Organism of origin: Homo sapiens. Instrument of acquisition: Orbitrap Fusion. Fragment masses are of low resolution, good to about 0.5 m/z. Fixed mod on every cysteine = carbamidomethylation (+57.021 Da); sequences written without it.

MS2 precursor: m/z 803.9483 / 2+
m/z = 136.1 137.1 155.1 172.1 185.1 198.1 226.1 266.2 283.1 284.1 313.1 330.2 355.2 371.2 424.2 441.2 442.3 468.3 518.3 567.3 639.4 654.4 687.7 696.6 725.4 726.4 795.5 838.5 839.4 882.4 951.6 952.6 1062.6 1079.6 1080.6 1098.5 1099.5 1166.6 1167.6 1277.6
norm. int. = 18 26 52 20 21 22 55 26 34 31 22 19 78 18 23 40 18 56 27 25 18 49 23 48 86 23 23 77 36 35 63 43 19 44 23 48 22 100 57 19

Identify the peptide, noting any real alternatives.
  SAGPQSQLLASVIAEK[+8.0142] (0.99)

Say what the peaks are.
1166.6	y11
725.4	y7
355.2	y3
838.5	y8
951.6	y9
1167.6	y11 isotope
468.3	y4
155.1	y1
654.4	y6
696.6	y13(2+)
1079.6	y10
952.6	y9 isotope
441.2	b5
839.4	y8 isotope
882.4	b9
137.1	y1-H2O
266.2	y2-H2O
567.3	y5
726.4	y7 isotope
1080.6	y10 isotope
424.2	b5-NH3
198.1	b3-H2O
313.1	b4
1062.6	y10-NH3
1277.6	y12-NH3

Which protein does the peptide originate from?
Beta-adducin (ADD2, P35612), residues 512 to 527.

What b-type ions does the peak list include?
b4, b5 and b9.